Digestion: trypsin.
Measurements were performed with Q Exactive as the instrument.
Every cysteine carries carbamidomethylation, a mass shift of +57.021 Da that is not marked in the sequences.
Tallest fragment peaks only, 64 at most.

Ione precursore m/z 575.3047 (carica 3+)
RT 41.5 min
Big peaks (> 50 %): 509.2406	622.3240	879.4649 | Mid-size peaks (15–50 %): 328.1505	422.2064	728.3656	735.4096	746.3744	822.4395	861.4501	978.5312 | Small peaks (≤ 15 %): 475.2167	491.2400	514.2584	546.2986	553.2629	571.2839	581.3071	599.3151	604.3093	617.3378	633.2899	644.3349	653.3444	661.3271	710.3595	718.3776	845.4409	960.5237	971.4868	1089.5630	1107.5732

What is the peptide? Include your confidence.
FALSPTEVGSLISMGSK, 99%

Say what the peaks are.
int(PTE) (328.1505) | y4 (422.2064) | y5 (509.2406) | b6-H2O (599.3151) | y6-H2O (604.3093) | b6 (617.3378) | y6 (622.3240) | y13-H2O 2+ (644.3349) | y13 2+ (653.3444) | y7-NH3 (718.3776) | b7-H2O (728.3656) | y7 (735.4096) | b7 (746.3744) | y8 (822.4395) | b8 (845.4409) | y9-H2O (861.4501) | y9 (879.4649) | y10-H2O (960.5237) | b10-H2O (971.4868) | y10 (978.5312) | y11-H2O (1089.5630) | y11 (1107.5732)

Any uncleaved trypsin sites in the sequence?
The peptide contains none.